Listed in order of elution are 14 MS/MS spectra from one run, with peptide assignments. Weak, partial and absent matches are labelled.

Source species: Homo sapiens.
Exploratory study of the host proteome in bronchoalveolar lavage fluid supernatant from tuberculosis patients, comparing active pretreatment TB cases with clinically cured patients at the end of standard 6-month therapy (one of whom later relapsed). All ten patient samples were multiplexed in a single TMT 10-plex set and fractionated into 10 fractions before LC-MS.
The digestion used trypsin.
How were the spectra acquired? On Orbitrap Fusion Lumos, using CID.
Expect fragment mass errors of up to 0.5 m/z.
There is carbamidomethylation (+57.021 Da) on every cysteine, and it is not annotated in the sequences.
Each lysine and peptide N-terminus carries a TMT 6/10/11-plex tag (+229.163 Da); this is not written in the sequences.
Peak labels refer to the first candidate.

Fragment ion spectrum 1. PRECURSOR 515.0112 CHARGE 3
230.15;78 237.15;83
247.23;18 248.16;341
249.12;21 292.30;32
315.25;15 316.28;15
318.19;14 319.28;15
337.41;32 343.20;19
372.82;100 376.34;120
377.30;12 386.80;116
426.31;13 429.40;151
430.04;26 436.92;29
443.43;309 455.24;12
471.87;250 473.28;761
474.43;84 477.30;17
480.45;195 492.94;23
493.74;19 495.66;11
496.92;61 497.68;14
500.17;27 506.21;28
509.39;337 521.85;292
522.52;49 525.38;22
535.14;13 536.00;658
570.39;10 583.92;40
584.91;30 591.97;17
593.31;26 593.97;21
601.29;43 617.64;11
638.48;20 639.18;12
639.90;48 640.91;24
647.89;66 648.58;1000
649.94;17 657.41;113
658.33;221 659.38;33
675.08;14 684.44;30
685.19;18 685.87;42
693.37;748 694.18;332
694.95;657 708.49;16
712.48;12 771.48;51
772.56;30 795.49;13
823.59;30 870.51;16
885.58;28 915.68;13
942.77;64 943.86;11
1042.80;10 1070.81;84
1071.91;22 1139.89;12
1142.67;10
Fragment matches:
y1 376.34
y2 473.28
b5 1070.81
b5(2+) 536.00
y2(2+) or b2(2+) 237.15
precursor-H2O(3+) 509.39
y1 M+1 377.30
y2 M+1 474.43
Assignment: EIQLKPK
How sure: tentative, 60%

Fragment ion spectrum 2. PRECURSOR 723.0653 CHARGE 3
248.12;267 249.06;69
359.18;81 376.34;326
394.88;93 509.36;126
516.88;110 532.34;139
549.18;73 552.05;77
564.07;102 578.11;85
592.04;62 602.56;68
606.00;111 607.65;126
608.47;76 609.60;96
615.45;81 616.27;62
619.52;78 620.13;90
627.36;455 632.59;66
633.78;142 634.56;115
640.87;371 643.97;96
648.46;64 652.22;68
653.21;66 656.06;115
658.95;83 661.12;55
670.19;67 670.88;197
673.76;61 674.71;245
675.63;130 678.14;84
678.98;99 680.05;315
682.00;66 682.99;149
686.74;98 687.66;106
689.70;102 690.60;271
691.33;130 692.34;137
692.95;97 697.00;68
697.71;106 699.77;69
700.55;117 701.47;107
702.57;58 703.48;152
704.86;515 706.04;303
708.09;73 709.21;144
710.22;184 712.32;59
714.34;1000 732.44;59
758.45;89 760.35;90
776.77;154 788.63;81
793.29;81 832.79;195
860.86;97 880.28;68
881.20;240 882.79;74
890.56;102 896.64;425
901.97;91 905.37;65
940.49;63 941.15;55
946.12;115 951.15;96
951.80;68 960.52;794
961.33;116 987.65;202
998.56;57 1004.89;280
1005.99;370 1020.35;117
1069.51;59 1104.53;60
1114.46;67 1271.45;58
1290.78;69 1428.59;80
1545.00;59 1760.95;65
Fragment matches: none made
Assignment: no reliable match

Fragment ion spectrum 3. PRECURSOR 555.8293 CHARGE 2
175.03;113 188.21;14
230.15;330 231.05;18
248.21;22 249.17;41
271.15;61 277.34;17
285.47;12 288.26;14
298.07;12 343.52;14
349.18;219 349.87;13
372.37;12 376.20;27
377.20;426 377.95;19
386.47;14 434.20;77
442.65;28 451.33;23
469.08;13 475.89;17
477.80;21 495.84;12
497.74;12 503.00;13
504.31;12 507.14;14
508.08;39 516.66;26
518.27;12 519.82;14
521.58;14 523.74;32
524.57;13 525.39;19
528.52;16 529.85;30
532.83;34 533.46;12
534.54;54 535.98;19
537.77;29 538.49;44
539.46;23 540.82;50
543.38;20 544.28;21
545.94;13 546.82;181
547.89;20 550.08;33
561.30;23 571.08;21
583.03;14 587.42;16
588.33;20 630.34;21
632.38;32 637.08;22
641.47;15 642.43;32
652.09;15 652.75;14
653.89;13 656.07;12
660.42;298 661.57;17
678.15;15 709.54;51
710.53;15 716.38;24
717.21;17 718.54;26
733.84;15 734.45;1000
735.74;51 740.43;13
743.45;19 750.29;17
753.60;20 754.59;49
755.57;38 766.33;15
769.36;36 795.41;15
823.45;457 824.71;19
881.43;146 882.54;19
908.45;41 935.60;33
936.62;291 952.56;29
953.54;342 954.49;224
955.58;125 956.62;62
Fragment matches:
y1 175.03
y3 451.33
y6 734.45
b1 377.20
b3 561.30
b4 660.42
b5 823.45
b6 936.62
y2-NH3 271.15
y3-NH3 434.20
y6-H2O 716.38
b4-H2O 642.43
a1 349.18
a4 632.38
precursor-H2O(2+) 546.82
b4 M+1 661.57
Assignment: FPSVYLR
How sure: confident, 99%
PTMs: only the fixed ones; Precursor error: +0.4 ppm

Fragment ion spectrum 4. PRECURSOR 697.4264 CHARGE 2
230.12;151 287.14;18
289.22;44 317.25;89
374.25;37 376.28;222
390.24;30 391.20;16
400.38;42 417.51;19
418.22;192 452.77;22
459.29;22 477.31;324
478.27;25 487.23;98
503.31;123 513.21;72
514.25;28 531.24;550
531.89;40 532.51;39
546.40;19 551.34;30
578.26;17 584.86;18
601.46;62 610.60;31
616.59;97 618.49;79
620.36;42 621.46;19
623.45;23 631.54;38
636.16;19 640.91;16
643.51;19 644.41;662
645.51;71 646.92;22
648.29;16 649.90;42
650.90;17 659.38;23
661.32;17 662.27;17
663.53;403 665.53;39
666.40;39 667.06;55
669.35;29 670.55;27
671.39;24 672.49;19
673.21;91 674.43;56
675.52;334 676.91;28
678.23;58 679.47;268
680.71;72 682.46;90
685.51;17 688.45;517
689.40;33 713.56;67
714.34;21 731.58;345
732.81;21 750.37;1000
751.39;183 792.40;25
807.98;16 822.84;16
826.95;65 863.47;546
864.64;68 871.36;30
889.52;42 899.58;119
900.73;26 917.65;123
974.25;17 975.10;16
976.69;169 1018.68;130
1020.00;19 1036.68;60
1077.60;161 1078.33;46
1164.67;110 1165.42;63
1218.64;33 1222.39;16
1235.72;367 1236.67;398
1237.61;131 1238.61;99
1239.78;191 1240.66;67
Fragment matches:
y1 376.28
y2 477.31
y3 663.53
y4 750.37
y5 863.47
y6 976.69
y7 1077.60
b1 317.25
b2 418.22
b3 531.24
b4 644.41
b5 731.58
b6 917.65
b7 1018.68
y2-H2O 459.29
b2-H2O 400.38
b3-H2O 513.21
b5-H2O 713.56
b6-H2O 899.58
a1 289.22
a2 390.24
a3 503.31
a6 889.52
precursor-H2O(2+) 688.45
y2 M+1 478.27
b3-H2O M+1 514.25
y4 M+1 751.39
y5 M+1 864.64
b6-H2O M+1 900.73
Assignment: STLISWTK
How sure: confident, 99%
PTMs: only the fixed ones; Precursor error: +0.0 ppm

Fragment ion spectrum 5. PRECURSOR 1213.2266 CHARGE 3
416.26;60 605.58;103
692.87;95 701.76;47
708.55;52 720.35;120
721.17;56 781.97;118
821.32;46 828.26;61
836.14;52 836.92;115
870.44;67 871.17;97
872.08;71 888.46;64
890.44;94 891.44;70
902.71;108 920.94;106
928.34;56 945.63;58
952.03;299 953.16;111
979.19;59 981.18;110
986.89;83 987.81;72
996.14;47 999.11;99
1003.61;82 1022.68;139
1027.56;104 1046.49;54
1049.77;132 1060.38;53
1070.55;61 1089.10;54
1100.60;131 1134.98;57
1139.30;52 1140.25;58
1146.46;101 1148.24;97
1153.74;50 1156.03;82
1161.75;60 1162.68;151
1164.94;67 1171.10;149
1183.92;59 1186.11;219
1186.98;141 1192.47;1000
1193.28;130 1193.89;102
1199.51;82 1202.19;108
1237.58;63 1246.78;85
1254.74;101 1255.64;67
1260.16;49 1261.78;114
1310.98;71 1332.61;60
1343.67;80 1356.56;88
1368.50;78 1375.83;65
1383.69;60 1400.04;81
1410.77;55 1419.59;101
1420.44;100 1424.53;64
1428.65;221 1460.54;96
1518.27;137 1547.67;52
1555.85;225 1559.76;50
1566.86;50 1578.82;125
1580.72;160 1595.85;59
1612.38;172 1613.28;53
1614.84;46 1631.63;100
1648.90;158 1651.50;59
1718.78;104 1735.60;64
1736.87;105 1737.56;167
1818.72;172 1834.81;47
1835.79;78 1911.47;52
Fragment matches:
y4 416.26
y12 1332.61
y13 1419.59
y17 1735.60
y18 1834.81
y23(2+) 1192.47
y30(2+) 1566.86
b3 605.58
b4 720.35
b6 890.44
b7 1003.61
b9 1254.74
b14(2+) 902.71
b15(2+) 952.03
b20(2+) 1153.74
b24(2+) 1356.56
b25(2+) 1400.04
y15-H2O 1559.76
y16-NH3 1631.63
b8-NH3 1100.60
b9-NH3 1237.58
b10-H2O 1383.69
b4 M+1 721.17
b9 M+1 1255.64
y13 M+1 1420.44
Assignment: IYVDAVINHM[Oxidation]CGNAVSAGTSSTCGSYFNPGSR
How sure: confident, 99%
PTMs: oxidation on M10; Precursor error: -0.5 ppm

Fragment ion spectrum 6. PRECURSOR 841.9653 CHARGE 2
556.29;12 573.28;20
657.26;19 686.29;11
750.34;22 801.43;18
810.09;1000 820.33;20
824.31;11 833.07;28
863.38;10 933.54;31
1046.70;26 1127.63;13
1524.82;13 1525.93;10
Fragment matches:
y4 750.34
b2 556.29
b3 657.26
b4 820.33
b5 933.54
b6 1046.70
precursor-H2O(2+) 833.07
Assignment: YYTYLIM[Oxidation]NK
How sure: fairly confident, 90%
PTMs: oxidation on M7; Precursor error: +0.3 ppm

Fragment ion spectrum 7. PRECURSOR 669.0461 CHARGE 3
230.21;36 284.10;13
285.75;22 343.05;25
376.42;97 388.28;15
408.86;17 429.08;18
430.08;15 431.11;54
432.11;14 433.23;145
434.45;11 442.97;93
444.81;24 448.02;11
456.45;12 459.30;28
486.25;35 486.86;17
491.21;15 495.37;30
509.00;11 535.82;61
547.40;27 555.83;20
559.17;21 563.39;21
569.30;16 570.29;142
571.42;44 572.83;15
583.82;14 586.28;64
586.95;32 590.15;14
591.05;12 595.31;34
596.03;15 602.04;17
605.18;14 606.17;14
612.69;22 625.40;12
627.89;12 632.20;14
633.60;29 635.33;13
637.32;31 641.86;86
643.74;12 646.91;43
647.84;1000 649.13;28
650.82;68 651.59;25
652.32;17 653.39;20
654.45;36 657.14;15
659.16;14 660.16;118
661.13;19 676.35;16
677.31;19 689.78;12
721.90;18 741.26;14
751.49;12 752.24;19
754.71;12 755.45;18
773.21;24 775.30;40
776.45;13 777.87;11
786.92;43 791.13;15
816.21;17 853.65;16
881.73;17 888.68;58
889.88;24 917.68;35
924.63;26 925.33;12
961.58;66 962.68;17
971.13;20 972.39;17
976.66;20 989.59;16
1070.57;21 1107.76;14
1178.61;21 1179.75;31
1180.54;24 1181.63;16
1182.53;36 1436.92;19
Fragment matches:
y1 376.42
y2 433.23
y3 570.29
y3(2+) 285.75
y6 917.68
y6(2+) 459.30
b3 563.39
b5 775.30
b6 888.68
b7(2+) 495.37
b9(2+) 595.31
b12(2+) 786.92
b8-H2O 1070.57
b8-H2O(2+) 535.82
b10-H2O(2+) 660.16
y3 M+1 571.42
b5 M+1 776.45
b6 M+1 889.88
Assignment: SMDIVLTVTM[Oxidation]VHGK
How sure: confident, 99%
PTMs: oxidation on M10; Precursor error: +0.6 ppm

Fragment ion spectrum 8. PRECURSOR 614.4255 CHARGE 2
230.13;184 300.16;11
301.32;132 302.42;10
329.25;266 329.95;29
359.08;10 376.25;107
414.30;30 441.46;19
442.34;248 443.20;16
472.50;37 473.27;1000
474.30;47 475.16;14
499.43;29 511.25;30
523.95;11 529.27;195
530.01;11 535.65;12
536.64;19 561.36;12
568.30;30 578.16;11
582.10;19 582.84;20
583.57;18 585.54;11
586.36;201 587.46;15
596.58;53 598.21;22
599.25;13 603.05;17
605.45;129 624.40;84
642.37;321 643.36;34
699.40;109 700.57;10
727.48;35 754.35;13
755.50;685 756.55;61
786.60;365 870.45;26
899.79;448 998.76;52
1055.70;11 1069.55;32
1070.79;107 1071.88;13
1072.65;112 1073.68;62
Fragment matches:
y1 376.25
y2 473.27
y3 586.36
y4 699.40
y5 786.60
y6 899.79
b1 329.25
b2 442.34
b3 529.27
b4 642.37
b5 755.50
y3-H2O 568.30
b3-H2O 511.25
b4-H2O 624.40
a1 301.32
a2 414.30
a5 727.48
precursor-H2O(2+) 605.45
b2 M+1 443.20
y2 M+1 474.30
y3 M+1 587.46
b4 M+1 643.36
y4 M+1 700.57
b5 M+1 756.55
Assignment: VISLLPK
How sure: confident, 99%
PTMs: only the fixed ones; Precursor error: -0.3 ppm

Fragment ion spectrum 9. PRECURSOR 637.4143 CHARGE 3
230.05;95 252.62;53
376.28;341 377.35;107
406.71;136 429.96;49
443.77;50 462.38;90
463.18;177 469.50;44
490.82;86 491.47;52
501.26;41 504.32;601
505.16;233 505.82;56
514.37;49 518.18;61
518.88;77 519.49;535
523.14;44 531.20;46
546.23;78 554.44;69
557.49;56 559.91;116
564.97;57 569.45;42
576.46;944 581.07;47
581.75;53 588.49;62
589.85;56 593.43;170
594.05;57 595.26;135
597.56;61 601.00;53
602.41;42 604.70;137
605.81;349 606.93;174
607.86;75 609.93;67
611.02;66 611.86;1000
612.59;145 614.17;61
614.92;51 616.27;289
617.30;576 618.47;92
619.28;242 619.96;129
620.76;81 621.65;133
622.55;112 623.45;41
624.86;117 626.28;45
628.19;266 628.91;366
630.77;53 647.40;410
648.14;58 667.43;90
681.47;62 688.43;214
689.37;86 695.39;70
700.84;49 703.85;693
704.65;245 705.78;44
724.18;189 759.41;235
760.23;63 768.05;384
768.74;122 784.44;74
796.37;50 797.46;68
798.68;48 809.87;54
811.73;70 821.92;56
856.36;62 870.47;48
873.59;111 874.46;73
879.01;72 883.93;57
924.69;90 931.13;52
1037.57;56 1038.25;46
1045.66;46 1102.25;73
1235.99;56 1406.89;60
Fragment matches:
y1 376.28
y2 504.32
y2(2+) 252.62
y3 617.30
y4 688.43
y5 759.41
y6 873.59
b6(2+) 406.71
b7 924.69
b7(2+) 463.18
b8(2+) 519.49
b9(2+) 576.46
b10(2+) 611.86
b11(2+) 647.40
b12 1406.89
b12(2+) 703.85
b13(2+) 768.05
y1 M+1 377.35
y2 M+1 505.16
y3 M+1 618.47
y4 M+1 689.37
y5 M+1 760.23
y6 M+1 874.46
Assignment: RLAAVALINAAIQK
How sure: confident, 99%
PTMs: only the fixed ones; Precursor error: -1.7 ppm

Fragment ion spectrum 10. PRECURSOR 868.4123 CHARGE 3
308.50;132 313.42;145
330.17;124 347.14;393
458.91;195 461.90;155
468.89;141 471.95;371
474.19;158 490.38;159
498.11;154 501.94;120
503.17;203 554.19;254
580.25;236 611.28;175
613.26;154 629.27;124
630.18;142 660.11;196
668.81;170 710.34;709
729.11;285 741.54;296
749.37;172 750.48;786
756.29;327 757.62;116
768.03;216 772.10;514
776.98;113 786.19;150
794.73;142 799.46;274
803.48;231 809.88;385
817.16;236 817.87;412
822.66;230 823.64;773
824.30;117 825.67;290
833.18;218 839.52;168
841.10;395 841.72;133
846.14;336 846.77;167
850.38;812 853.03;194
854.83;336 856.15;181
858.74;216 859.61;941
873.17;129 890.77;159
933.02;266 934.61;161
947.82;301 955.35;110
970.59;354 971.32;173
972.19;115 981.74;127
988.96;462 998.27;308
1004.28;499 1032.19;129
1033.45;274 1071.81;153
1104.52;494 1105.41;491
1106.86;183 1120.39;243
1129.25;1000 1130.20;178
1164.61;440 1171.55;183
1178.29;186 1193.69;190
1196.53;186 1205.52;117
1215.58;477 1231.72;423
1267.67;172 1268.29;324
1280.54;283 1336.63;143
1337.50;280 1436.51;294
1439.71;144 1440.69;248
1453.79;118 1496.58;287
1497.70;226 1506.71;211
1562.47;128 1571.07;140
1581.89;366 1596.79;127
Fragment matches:
y3 347.14
y6 710.34
y7 823.64
y8 970.59
y10 1164.61
y12 1336.63
y12(2+) 668.81
y13(2+) 750.48
y14(2+) 786.19
b2 503.17
b6 934.61
b7 1033.45
b8 1104.52
b9 1267.67
b11 1439.71
b12 1496.58
b13(2+) 817.87
b15(2+) 947.82
b16(2+) 998.27
b17(2+) 1071.81
b18(2+) 1129.25
y3-NH3 330.17
b12 M+1 1497.70
Assignment: LCLGTCVAYGDGHFITFDGDR
How sure: confident, 99%
PTMs: only the fixed ones; Precursor error: +0.1 ppm

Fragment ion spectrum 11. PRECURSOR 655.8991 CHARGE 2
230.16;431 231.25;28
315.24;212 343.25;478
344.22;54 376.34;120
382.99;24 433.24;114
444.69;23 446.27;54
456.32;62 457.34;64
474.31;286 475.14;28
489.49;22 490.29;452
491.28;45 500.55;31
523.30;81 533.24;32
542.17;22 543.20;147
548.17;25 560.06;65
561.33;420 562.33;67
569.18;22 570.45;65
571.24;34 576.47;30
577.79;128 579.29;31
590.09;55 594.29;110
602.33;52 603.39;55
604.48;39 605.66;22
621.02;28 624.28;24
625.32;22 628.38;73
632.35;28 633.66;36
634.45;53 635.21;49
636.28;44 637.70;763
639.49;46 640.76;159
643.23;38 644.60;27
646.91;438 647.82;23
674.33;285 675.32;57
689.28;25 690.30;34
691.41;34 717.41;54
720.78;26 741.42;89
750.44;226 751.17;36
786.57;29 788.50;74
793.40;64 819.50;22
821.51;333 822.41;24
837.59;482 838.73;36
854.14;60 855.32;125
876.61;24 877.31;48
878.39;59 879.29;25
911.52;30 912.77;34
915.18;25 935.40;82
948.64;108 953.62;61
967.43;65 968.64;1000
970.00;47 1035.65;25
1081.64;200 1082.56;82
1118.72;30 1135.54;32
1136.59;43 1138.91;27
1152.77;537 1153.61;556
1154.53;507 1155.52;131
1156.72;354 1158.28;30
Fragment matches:
y1 376.34
y4 750.44
y5 821.51
b3 561.33
b4 674.33
b6 935.40
b3-H2O 543.20
a3 533.24
y2 or b2 490.29
precursor-H2O(2+) 646.91
b3 M+1 562.33
b4 M+1 675.32
y5 M+1 822.41
Assignment: M[Oxidation]IALFNK
How sure: tentative, 55%

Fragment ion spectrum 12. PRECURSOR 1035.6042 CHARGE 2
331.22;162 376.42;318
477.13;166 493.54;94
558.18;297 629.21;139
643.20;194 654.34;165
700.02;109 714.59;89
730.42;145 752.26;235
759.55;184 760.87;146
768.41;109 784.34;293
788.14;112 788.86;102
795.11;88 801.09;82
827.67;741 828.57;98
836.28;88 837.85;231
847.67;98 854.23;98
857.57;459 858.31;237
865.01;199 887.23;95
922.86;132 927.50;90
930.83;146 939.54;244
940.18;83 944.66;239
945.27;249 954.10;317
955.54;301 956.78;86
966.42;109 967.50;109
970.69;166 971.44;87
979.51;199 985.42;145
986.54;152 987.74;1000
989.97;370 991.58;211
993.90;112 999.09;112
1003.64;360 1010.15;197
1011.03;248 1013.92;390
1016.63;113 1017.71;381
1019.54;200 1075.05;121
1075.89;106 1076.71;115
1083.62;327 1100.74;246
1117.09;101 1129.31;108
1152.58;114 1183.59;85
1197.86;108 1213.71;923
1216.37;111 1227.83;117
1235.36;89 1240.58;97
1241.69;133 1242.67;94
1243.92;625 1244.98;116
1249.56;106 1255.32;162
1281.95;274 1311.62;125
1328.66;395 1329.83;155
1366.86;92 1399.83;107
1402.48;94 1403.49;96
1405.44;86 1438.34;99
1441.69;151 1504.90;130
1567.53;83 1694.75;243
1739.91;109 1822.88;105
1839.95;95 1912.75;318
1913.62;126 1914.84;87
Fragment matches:
y1 376.42
y5 730.42
y6 827.67
y7 987.74
y8 1100.74
y9 1213.71
y10 1328.66
y15 1739.91
b1 331.22
b7 857.57
b8 970.69
b9 1083.62
b10 1243.92
a6 714.59
y6 M+1 828.57
b10 M+1 1244.98
y10 M+1 1329.83
Assignment: TVGAALDILCPSGPIK
How sure: confident, 99%
PTMs: only the fixed ones; Precursor error: -1.1 ppm

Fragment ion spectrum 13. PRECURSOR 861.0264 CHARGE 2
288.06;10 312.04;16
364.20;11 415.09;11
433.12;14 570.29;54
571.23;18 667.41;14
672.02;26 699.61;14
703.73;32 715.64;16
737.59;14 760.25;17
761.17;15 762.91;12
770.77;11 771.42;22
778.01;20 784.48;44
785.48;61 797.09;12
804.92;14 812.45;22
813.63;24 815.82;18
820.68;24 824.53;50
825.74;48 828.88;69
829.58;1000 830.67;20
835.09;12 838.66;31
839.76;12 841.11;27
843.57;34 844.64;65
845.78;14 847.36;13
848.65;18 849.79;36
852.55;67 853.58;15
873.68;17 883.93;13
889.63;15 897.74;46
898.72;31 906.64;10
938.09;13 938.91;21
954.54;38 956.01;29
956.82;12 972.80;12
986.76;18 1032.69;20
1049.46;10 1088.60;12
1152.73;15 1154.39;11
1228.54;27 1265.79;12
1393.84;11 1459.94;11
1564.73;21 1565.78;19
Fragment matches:
y5 824.53
b3 570.29
b5 784.48
b6 897.74
b7 954.54
y7-H2O 1032.69
b3 M+1 571.23
b6 M+1 898.72
Assignment: VLQTLLGPM[Oxidation]FK
How sure: fairly confident, 90%
PTMs: oxidation on M9; Precursor error: +1.1 ppm

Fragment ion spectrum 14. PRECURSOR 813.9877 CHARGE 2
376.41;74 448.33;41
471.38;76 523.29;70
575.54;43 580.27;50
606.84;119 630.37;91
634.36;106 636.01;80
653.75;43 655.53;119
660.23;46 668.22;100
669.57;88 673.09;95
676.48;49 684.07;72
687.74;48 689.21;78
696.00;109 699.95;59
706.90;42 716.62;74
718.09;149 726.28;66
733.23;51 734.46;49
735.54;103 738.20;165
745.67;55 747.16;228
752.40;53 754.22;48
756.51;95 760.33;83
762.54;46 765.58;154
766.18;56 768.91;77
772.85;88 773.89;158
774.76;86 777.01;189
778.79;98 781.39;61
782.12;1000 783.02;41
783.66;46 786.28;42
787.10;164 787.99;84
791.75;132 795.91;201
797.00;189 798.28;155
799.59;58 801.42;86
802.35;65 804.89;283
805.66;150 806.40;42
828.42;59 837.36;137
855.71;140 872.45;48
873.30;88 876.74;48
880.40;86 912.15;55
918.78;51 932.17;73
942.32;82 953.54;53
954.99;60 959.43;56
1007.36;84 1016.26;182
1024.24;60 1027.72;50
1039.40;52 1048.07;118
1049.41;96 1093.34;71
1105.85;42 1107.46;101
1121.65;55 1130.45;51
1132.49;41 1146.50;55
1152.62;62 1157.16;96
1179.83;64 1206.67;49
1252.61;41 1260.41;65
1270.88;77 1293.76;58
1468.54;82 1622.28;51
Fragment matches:
y1 376.41
y2 523.29
y5 880.40
b2 471.38
b3 634.36
precursor-H2O(2+) 804.89
Assignment: QLYLPM[Oxidation]LFK
How sure: fairly confident, 90%
PTMs: oxidation on M6; Precursor error: -0.7 ppm